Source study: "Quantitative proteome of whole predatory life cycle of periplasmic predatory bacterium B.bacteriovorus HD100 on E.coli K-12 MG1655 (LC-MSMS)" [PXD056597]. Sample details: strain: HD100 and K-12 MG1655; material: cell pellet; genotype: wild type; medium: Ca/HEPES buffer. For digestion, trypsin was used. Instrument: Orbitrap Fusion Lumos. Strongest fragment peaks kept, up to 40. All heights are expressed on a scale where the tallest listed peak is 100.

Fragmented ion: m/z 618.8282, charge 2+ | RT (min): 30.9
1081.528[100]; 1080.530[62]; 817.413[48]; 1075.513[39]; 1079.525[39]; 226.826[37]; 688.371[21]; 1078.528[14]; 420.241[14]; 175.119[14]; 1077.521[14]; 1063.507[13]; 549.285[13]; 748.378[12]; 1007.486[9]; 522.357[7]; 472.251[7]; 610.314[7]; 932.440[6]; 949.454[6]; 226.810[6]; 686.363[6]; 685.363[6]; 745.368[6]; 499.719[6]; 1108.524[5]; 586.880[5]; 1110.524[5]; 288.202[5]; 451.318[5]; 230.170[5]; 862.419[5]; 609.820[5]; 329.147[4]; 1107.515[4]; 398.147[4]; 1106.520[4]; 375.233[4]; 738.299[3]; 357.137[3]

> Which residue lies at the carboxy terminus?
Arginine, symbol R.

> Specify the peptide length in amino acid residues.
It has 8 residues.

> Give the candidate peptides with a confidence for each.
* [TMTpro]-DEAQNSLR	firm, 99%

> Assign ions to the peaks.
y1	175.119
y2	288.202
y3	375.233
y6	688.371
y7	817.413
b1	420.241
b2	549.285
b4	748.378
b5	862.419
b6	949.454
y4-NH3	472.251
p-H2O^2	609.820
p-NH3^2	610.314
EAQ internal	329.147

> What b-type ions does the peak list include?
b1, b2, b4, b5 and b6.

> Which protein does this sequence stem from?
cysteine desulfurase (sufS, Q6MLR8), residues 355 to 362.

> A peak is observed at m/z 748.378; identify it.
m/z 748.378: b4, the first 4 residues (DEAQ), charge 1+.

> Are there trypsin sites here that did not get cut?
Zero missed sites.